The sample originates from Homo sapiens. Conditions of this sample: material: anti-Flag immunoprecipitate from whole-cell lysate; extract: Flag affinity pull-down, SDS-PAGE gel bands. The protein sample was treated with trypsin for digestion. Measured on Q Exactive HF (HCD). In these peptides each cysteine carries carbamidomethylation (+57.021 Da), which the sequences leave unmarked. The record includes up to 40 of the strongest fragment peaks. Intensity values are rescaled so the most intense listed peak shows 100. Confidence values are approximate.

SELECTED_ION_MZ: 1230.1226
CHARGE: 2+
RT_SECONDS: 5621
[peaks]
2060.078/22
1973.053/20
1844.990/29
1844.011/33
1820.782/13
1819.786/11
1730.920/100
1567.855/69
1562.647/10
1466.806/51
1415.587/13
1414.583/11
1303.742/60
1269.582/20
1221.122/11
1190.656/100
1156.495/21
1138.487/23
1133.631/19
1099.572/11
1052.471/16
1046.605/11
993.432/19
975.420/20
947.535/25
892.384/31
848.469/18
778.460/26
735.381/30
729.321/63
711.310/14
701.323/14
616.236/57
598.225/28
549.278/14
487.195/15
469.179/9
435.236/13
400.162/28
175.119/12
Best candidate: FDHSEIYTYIGSVVISVNPYR, very strong, 99%
Calculated monoisotopic mass: 2458.2169 Da
Explained intensity: 87%
Species: Homo sapiens
Observed mass: 2458.231 Da
Order not fixed by the main ion series: F1-H3, S16-V17, P19-Y20
Interpreted peaks:
  175.119 y1 +R
  435.236 y3 +PY
  549.278 y4 +N
  735.381 y6 +SV
  848.469 y7 +I
  947.535 y8 +V
  1046.605 y9 +V
  1133.631 y10 +S
  1190.656 y11 +G
  1303.742 y12 +I
  1466.806 y13 +Y
  1567.855 y14 +T
  1730.920 y15 +Y
  1844.011 y16 +I
  1973.053 y17 +E
  2060.078 y18 +S
  400.162 b3 +FDH
  487.195 b4 +S
  616.236 b5 +E
  729.321 b6 +I
  892.384 b7 +Y
  993.432 b8 +T
  1156.495 b9 +Y
  1269.582 b10 +I
  469.179 b4-H2O
  598.225 b5-H2O
  711.310 b6-H2O
  975.420 b8-H2O
  1138.487 b9-H2O
  701.323 a6
  1221.122 precursor-H2O++